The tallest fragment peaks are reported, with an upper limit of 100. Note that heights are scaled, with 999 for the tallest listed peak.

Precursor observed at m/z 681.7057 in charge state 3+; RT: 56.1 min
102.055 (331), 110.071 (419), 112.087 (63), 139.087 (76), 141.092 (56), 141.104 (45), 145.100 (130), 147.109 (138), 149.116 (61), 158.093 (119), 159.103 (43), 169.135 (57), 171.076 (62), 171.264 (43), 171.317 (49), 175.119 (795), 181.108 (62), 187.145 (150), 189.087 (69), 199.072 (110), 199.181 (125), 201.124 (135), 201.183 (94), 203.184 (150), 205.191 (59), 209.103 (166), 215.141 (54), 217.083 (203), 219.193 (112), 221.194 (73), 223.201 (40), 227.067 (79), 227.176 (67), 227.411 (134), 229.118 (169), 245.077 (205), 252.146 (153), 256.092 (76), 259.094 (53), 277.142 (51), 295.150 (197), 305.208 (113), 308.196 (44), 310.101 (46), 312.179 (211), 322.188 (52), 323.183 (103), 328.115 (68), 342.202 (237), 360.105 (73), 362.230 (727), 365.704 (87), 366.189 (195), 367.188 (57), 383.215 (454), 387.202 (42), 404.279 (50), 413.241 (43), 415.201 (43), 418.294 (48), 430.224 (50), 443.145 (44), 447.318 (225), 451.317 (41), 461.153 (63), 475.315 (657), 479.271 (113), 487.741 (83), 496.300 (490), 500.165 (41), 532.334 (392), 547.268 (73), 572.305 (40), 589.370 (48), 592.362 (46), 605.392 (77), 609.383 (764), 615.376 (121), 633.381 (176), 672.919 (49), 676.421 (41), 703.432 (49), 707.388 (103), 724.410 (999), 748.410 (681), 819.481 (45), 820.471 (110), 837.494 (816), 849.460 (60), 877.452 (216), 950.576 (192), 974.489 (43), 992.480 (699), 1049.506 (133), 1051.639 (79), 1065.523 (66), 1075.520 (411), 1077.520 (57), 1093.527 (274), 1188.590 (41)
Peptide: [iTRAQ8plex]-GLGTDEDTIIDIIAHR
Match confidence: very high
Molecular formula: C81[13C]7H147N24[15N]O30; Calculated mass: 2042.0951 Da; Precursor error: +0.1 ppm; Explained intensity: 80%; Order not shown by the fragments: none
Labelled peaks: 724.410 y6, 837.494 y7, 175.119 y1, 609.383 y5, 362.230 b1, 992.480 b7, 748.410 b5, 475.315 b2, 496.300 y4, 383.215 y3, 110.071 immonium H, 1075.520 b8-H2O, 532.334 b3, 102.055 immonium E, 1093.527 b8, 342.202 internal IID, 447.318 a2, 877.452 b6, 312.179 y2, 245.077 internal DE, 217.083 internal TD, 295.150 y2-NH3, 366.189 y3-NH3, 950.576 y8, 633.381 b4, 229.118 internal ID, 209.103 internal AH, 187.145 internal TI-CO, 201.124 internal ID-CO, 199.181 internal II-CO, 615.376 b4-H2O, 158.093 y1-NH3, 479.271 y4-NH3, 820.471 y7-NH3, 199.072 internal TD-H2O, 707.388 y6-NH3, 227.067 internal DE-H2O, 1051.639 y9, 605.392 a4, 360.105 internal DED, 189.087 internal TD-CO, 227.176 internal II, 112.087 immonium R-NH3, 461.153 internal TDED, 181.108 internal AH-CO, 849.460 a6, 215.141 internal TI, 322.188 internal IAH, 592.362 y5-NH3, 819.481 y7-H2O, 413.241 internal DIIA, 974.489 b7-H2O, 1188.590 b9-H2O

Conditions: Species: Capra hircus. Recorded for this sample: strain: Anhui white goat; material: ovary; itraq mix: prepubertal and pubertal ovaries. Digestion protease: trypsin. Acquisition instrument: Q Exactive HF.